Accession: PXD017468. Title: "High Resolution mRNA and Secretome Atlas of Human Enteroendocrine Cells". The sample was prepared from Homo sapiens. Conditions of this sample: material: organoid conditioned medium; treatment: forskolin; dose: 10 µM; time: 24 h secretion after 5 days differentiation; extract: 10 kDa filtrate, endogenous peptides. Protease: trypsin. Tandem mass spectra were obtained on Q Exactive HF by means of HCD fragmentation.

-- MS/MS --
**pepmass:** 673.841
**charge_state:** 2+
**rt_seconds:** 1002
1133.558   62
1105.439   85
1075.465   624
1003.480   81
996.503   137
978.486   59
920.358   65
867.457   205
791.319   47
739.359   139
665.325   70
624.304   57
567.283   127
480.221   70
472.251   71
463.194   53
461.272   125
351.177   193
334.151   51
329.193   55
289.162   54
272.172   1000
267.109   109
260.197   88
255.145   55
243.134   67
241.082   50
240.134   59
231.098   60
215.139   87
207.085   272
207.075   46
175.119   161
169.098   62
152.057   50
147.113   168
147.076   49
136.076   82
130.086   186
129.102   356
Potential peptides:
#1 VNHEKYDNSLK | very high
PTMs: none | Backbone bonds with an ion: 8 of 10 | Protein: Glyceraldehyde-3-phosphate dehydrogenase (GAPDH, P04406) | Position in protein: 135-145 | Species: Homo sapiens | Precursor neutral mass: 1345.667 Da | Cleavage: one end was not made by the enzyme
Assignments:
* 147.11 = y1
* 260.20 = y2
* 461.27 = y4
* 739.36 = y6
* 867.46 = y7
* 996.50 = y8
* 1133.56 = y9
* 567.28 = y9²⁺
* 624.30 = y10²⁺
* 351.18 = b3
* 480.22 = b4
* 129.10 = y1-H2O
* 130.09 = y1-NH3
* 978.49 = y8-H2O
* 334.15 = b3-NH3
* 463.19 = b4-NH3
* 665.33 = parent-NH3²⁺
* 136.08 = immonium Y